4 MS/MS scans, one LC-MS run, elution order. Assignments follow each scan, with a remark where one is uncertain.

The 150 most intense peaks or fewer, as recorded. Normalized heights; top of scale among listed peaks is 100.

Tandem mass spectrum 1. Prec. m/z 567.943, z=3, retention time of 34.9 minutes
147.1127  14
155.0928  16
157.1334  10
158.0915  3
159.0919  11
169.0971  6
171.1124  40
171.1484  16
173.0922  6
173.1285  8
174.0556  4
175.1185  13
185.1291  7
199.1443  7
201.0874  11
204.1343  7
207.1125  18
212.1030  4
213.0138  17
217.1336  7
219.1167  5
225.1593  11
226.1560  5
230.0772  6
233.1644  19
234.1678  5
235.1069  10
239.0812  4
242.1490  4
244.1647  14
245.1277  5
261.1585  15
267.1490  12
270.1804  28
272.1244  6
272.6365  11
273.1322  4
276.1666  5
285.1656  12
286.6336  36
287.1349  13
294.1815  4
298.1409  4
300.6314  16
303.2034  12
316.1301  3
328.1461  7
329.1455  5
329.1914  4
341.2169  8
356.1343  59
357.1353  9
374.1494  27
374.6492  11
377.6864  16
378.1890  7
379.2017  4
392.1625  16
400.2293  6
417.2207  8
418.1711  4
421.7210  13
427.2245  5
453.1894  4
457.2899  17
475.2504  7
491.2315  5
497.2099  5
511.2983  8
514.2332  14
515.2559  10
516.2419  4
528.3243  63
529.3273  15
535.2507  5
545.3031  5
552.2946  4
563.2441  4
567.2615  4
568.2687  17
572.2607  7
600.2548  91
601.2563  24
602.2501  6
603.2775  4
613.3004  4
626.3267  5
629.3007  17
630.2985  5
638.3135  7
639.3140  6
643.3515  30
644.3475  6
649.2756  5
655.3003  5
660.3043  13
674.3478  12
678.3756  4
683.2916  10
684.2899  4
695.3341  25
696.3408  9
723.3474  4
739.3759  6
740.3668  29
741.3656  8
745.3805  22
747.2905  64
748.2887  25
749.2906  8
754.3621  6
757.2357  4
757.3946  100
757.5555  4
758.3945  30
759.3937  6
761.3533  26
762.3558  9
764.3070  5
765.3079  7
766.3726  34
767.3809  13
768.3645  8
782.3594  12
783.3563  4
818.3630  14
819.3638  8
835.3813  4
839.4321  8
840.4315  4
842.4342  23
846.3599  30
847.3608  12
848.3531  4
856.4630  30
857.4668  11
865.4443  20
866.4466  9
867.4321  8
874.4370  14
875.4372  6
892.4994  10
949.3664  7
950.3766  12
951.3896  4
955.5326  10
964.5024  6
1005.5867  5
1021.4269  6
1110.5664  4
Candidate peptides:
#1 HW(diox)PFM(ox)VVNDAGRPK	0.90
Peak identities: y1 = 147.11, immonium W = 159.09, int VV-CO = 171.15, int VV = 199.14, int PF-CO = 217.13, y2-H2O = 226.16, int ND = 230.08, y2 = 244.16, int PF = 245.13, int AGR = 285.17, b4^2 = 300.63, int W(diox)P = 316.13, int VND = 329.15, b2 = 356.13, b2 isotope = 357.14, b5^2 = 374.15, b5^2 isotope = 374.65, y7^2 = 379.20, int PFM(ox) = 392.16, b3 = 453.19, y4 = 457.29, int PFM(ox)V = 491.23, y5-NH3 = 511.30, y5 = 528.32, y5 isotope = 529.33, a4 = 572.26, b4 = 600.25, b4 isotope = 601.26, y6-NH3 = 626.33, y6 = 643.35, b5-CH4SO = 683.29, b5-CH4SO isotope = 684.29, y7-NH3 = 740.37, y7-NH3 isotope = 741.37, b5 = 747.29, b5 isotope = 748.29, b5 2nd isotope = 749.29, y7 = 757.39, y7 isotope = 758.39, y7 2nd isotope = 759.39, b6-CH4SO = 782.36, b6-CH4SO isotope = 783.36, a6 = 818.36, a6 isotope = 819.36, y8-NH3 = 839.43, y8-NH3 isotope = 840.43, b6 = 846.36, b6 isotope = 847.36, y8 = 856.46, y8 isotope = 857.47, y9 = 955.53

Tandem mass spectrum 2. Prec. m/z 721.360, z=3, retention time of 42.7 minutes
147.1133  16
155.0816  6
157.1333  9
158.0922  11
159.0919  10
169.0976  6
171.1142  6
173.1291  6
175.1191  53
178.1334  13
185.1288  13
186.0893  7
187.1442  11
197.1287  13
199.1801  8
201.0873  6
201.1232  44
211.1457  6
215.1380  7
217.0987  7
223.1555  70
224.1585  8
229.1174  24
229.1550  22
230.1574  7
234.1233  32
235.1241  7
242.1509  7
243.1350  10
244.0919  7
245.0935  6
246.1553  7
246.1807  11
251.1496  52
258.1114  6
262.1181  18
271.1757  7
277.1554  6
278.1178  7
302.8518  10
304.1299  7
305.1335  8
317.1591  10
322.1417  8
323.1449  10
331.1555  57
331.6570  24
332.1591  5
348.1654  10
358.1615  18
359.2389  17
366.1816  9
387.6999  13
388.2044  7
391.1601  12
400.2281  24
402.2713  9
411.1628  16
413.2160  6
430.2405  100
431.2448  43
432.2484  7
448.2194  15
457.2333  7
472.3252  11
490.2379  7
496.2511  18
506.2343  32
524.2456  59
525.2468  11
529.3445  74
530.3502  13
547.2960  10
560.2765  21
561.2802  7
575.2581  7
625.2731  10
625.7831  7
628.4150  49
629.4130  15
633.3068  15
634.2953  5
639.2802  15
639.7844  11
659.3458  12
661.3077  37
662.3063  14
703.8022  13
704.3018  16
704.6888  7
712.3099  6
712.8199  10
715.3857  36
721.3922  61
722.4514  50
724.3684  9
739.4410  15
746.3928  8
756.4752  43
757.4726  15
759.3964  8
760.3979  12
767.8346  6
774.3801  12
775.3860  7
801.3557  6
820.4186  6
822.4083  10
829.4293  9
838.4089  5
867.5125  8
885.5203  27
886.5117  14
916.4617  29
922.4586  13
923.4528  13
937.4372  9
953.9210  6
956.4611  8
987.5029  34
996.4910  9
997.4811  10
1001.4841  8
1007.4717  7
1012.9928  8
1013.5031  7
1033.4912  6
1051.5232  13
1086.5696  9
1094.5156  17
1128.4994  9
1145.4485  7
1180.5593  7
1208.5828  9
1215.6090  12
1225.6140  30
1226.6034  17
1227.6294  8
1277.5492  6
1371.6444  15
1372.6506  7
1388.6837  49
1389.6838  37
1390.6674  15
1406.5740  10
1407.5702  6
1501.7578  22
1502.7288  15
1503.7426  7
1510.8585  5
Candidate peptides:
#1 HIDSAHLYNN(-nh3)EEQVGLAIR	0.35
#2 HIDSAHLYN(-nh3)NEEQVGLAIR	0.35
The fragments leave the site open.
Peak identities, assuming the first: int LA-CO = 157.13, y1-NH3 = 158.09, int GL = 171.11, y1 = 175.12, int LA = 185.13, int ID-CO = 201.12, a2 = 223.16, a2 isotope = 224.16, int ID = 229.12, int GLA = 242.15, b2 = 251.15, y2-NH3 = 271.18, int LY = 277.16, b6^2 = 331.16, b6^2 isotope = 331.66, b6^2 2nd isotope = 332.16, b3-H2O = 348.17, y3 = 359.24, b3 = 366.18, b7^2 = 387.70, b7^2 isotope = 388.20, int DSAH = 411.16, y4 = 472.33, a5 = 496.25, b5-H2O = 506.23, b5 = 524.25, b5 isotope = 525.25, y5 = 529.34, y5 isotope = 530.35, y10-H2O^2 = 547.30, y6 = 628.42, y6 isotope = 629.41, a6 = 633.31, b11^2 = 639.28, b11^2 isotope = 639.78, b6 = 661.31, b6 isotope = 662.31, b12^2 = 703.80, b12^2 isotope = 704.30, y7-NH3 = 739.44, a7 = 746.39, y7 = 756.48, y7 isotope = 757.47, b13^2 = 767.83, b7 = 774.38, b7 isotope = 775.39, y8-H2O = 867.51, y8 = 885.52, b8 = 937.44, y17^2 = 956.46, y18^2 = 1012.99, y18^2 isotope = 1013.50, b9-H2O = 1033.49, y11-NH3 = 1208.58, y11 = 1225.61, b11 = 1277.55, y12-NH3 = 1371.64, y12-NH3 isotope = 1372.65, y12 = 1388.68, y12 isotope = 1389.68, b12 = 1406.57, b12 isotope = 1407.57, y13 = 1501.76

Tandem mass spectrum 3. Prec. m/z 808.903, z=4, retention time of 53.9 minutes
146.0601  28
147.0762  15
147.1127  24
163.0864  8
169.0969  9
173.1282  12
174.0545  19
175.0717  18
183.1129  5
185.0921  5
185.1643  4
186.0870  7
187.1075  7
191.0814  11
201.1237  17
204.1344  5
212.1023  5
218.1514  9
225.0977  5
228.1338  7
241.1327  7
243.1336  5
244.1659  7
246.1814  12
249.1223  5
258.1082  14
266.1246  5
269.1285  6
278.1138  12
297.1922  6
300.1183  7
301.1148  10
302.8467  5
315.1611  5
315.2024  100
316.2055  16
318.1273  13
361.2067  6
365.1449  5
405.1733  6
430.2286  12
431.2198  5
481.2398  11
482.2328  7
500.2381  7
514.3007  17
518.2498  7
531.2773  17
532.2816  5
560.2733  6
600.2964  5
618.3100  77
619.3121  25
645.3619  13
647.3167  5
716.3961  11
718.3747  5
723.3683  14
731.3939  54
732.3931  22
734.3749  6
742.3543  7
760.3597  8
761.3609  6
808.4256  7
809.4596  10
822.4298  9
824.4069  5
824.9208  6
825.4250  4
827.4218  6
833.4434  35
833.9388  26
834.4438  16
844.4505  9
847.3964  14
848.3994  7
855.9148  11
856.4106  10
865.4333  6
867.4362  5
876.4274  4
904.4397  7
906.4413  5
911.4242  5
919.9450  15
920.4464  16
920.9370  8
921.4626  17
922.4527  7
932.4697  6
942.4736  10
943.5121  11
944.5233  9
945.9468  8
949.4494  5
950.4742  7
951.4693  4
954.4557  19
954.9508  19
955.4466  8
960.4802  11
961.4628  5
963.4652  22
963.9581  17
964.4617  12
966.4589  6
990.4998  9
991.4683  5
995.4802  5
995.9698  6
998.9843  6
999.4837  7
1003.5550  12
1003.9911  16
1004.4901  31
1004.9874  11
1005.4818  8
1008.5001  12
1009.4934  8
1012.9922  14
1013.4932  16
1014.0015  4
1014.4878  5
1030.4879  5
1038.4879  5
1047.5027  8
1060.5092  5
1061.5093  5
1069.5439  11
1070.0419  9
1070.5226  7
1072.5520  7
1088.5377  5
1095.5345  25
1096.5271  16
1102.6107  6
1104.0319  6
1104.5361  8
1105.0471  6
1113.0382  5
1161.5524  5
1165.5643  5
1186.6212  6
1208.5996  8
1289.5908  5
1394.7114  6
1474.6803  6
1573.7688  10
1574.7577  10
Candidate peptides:
#1 SSTFLSHSISNQANVHQSVISSW(kyn)LSTDPAK	0.90
Peak identities: a2 = 147.08, y1 = 147.11, int PA = 169.10, b2 = 175.07, int AN = 186.09, int SV = 187.11, y2-NH3 = 201.12, y2 = 218.15, int SH = 225.10, int TF = 249.12, b3-H2O = 258.11, int HQ = 266.12, int SW(kyn) = 278.11, y3-H2O = 297.19, y3 = 315.20, y3 isotope = 316.21, int SSW(kyn) = 365.14, b4-H2O = 405.17, y4 = 430.23, y5 = 531.28, y5 isotope = 532.28, y6-H2O = 600.30, y6 = 618.31, y6 isotope = 619.31, y7 = 731.39, y7 isotope = 732.39, b7-H2O = 742.35, b7 = 760.36, b7 isotope = 761.36, b8 = 847.40, b8 isotope = 848.40, b16^2 = 855.91, b16^2 isotope = 856.41, y8-NH3 = 904.44, b17-NH3^2 = 911.42, b17^2 = 919.95, b17^2 isotope = 920.45, y8 = 921.46, b9-H2O = 942.47, b18-H2O^2 = 954.46, b18-H2O^2 isotope = 954.95, b18-H2O^2 2nd isotope = 955.45, b9 = 960.48, b18^2 = 963.47, y9-H2O = 990.50, y9-NH3 = 991.47, b19-H2O^2 = 1003.99, b19-NH3^2 = 1004.49, b19-NH3^2 isotope = 1004.99, b19-NH3^2 2nd isotope = 1005.48, y9 = 1008.50, b19^2 = 1012.99, b19^2 isotope = 1013.49, b19^2 2nd isotope = 1014.00, b10 = 1047.50, b20^2 = 1069.54, b20^2 isotope = 1070.04, y10 = 1095.53, b21-H2O^2 = 1104.03, b21-H2O^2 isotope = 1104.54, b21-H2O^2 2nd isotope = 1105.05, b21^2 = 1113.04, b11 = 1161.55, y11 = 1208.60, y13 = 1394.71, b14 = 1474.68, b15 = 1573.77

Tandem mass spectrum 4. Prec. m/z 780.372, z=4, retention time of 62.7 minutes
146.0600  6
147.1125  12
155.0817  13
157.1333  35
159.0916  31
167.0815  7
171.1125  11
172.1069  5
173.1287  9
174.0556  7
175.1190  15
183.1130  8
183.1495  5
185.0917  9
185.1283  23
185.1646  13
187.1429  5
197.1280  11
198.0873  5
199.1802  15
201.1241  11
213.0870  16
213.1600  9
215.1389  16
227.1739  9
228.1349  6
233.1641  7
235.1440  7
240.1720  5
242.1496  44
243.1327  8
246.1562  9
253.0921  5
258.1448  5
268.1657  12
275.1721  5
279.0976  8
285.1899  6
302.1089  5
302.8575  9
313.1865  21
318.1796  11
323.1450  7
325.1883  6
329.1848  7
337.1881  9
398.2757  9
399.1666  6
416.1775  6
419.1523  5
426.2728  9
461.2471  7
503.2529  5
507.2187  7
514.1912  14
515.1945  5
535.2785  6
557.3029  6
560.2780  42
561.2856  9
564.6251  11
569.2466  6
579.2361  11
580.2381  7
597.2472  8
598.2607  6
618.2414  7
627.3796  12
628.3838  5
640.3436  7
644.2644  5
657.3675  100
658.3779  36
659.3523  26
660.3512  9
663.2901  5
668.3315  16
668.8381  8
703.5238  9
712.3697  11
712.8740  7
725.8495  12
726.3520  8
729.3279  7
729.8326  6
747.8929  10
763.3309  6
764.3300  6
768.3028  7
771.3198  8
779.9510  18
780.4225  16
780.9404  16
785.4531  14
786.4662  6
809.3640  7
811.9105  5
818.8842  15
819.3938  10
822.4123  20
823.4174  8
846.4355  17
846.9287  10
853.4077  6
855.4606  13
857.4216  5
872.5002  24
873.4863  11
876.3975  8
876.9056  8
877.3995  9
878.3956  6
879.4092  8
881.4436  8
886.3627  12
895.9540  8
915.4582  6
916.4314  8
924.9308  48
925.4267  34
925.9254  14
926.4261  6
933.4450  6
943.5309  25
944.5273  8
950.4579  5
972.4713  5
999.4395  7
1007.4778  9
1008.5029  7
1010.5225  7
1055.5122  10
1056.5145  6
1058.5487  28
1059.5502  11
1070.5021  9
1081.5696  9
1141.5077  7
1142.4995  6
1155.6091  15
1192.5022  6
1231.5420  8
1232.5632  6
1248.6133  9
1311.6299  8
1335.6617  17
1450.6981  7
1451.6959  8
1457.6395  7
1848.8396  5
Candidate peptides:
#1 ALGALVDSCAPGLCPDWDSWDASKPVTNAR picked at isotope +3	0.90
Peak identities: a2 = 157.13, immonium W = 159.09, y1 = 175.12, b2 = 185.13, b3 = 242.15, y2 = 246.16, int PGL = 268.17, a4 = 285.19, b4 = 313.19, y6^2 = 329.18, a5 = 398.28, int PDW = 399.17, b5 = 426.27, y4 = 461.25, int PDWD = 514.19, int PDWD isotope = 515.19, y6-NH3 = 640.34, y6 = 657.37, y8-NH3 = 855.46, y8 = 872.50, y9 = 943.53, y9 isotope = 944.53, b12 = 1055.51, b12 isotope = 1056.51, y10 = 1058.55, y10 isotope = 1059.55

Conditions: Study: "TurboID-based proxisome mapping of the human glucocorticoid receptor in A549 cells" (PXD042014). Sampled organism(s): Homo sapiens. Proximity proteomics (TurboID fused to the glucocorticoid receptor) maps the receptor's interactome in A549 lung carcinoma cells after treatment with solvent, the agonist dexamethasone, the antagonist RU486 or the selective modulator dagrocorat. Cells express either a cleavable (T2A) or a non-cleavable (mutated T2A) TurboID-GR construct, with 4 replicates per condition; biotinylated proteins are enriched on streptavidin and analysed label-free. Conditions of this sample: strain: A549; material: cells; extract: streptavidin pull-down of biotinylated proteins. For digestion, trypsin was used. MS2 spectra: HCD, acquired on Q Exactive HF.